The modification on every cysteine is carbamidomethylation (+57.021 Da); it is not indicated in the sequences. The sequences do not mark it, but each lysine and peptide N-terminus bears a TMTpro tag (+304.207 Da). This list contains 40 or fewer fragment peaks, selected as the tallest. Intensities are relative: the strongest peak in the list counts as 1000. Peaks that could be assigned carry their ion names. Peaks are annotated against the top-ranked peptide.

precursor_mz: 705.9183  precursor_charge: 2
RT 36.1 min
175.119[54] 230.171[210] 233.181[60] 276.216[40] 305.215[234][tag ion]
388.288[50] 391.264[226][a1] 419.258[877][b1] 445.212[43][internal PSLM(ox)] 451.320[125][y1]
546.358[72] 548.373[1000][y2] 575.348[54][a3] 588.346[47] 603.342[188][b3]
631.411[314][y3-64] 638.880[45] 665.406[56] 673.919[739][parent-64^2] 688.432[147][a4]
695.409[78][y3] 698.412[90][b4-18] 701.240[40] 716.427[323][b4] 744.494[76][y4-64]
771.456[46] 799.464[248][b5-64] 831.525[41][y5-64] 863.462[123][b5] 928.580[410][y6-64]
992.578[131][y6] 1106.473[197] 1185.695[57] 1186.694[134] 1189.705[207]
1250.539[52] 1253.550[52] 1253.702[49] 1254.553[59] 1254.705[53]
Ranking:
1) NPSLM(ox)PK (prob. 0.99)
Modifications: oxidation on M5; Monoisotopic mass: 1409.8198 Da; Matched intensity: 78%; Bonds covered: 5 of 6; From protein: FACT complex subunit SPT16 (SUPT16H, Q9Y5B9); Protein's organism: Homo sapiens; Order taken from the database: P2-S3

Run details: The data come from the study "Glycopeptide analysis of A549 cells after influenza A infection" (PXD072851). Experimental condition: organism: Homo sapiens; influenza A virus; strain: A549; material: cells; fraction: F13. Proteolytic enzyme: trypsin. Fragmentation used: HCD.